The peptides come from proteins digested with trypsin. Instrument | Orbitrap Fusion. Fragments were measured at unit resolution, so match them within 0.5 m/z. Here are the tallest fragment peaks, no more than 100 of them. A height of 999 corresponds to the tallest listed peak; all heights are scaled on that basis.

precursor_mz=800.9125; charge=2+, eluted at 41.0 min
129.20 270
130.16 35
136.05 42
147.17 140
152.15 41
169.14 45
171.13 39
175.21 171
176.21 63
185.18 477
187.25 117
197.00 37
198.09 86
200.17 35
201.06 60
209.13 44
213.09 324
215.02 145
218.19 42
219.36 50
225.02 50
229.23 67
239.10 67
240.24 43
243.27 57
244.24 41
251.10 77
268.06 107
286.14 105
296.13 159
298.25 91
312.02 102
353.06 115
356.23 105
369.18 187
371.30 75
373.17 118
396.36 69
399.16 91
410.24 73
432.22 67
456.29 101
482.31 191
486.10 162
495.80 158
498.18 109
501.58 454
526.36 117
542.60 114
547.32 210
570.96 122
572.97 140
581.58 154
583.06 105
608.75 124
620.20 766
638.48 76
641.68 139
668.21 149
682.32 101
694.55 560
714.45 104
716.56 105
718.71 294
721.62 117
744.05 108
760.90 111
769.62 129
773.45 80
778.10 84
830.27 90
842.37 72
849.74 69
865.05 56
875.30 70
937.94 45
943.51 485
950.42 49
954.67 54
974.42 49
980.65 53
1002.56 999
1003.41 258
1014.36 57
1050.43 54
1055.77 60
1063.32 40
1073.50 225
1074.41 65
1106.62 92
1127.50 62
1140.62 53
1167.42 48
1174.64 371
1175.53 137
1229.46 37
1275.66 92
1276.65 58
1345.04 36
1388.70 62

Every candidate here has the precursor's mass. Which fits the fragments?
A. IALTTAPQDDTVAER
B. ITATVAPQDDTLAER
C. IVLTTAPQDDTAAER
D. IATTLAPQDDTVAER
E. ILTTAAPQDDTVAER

Option C: IVLTTAPQDDTAAER. The matched b and y ions number 8 for A, 6 for B, 12 for C, 7 for D and 5 for E.

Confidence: 99%
What each peak is:
y(1)	175.21
y(5)	547.32
y(9)	1002.56
y(9)^2+	501.58
y(10)	1073.50
y(11)	1174.64
y(12)	1275.66
y(12)^2+	638.48
y(13)	1388.70
b(2)	213.09
y(2)-H2O	286.14
a(2)	185.18
a(3)	298.25
y(9) M+1	1003.41
y(10) M+1	1074.41
y(11) M+1	1175.53
y(12) M+1	1276.65